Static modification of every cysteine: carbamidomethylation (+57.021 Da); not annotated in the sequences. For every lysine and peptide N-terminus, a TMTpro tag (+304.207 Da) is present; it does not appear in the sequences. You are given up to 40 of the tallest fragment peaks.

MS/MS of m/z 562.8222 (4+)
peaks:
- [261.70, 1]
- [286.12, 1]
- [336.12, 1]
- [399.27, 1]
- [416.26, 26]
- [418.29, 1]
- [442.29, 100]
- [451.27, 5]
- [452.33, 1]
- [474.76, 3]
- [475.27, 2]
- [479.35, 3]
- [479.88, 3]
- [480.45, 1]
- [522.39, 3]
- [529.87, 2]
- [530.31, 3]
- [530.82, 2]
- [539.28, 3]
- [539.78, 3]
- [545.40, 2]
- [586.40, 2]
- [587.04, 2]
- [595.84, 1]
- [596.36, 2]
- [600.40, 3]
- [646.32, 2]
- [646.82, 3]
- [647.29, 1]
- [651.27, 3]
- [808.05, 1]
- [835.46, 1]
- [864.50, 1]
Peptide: TGDQELEITPPAGLAK
Confidence: fairly high, 90%
Mods: only the fixed ones
Molecular formula: C87[13C]14H168N20[15N]4O32
Cleavages seen: 5 of 15
Measured neutral mass: 2247.260 Da
Annotation:
y1: 451.27
y2: 522.39
y7++: 479.35
y8++: 529.87
y10++: 651.27
y1 13C: 452.33

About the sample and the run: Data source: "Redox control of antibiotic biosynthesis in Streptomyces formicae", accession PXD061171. Sample: Streptomyces formicae. Conditions of this sample: material: whole-cell biomass; medium: SFM agar; time: 5 days growth. Digestion: trypsin. Fragmentation was carried out by CID, with Orbitrap Eclipse as the instrument. Fragment m/z values are accurate only to about 0.5.